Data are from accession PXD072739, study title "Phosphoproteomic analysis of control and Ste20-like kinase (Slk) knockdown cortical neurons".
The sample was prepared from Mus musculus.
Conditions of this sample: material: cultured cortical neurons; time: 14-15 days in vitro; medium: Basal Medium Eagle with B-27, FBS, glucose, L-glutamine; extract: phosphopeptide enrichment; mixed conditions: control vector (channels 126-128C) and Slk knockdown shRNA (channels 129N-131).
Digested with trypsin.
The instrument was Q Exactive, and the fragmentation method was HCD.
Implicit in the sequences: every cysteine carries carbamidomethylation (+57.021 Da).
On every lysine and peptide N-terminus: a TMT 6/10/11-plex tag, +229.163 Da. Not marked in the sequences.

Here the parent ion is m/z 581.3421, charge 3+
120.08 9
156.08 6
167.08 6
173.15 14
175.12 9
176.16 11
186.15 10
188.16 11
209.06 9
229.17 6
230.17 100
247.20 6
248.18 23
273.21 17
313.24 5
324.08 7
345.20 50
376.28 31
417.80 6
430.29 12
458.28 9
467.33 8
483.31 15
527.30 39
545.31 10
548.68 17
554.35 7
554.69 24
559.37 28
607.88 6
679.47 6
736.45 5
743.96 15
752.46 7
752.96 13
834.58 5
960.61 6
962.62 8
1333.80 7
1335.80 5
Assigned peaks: 230.17 tag ion; 345.20 b1; 376.28 y1; 417.80 y3++; 430.29 a2; 458.28 b2; 467.33 y4++; 527.30 b3-H3PO4; 548.68 parent-H3PO4+++; 559.37 y6++; 834.58 y3
Peptide call: DIS(ph)PSVTKK, probability 0.98
Chemical formula: C66[13C]12H136N14[15N]3O24P
Error: +2.8 ppm
Explained intensity: 52%
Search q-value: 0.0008
Protein: RING1 and YY1-binding protein (Rybp, Q8CCI5)
Protein's organism: Mus musculus
Neutral mass: 1741.004 Da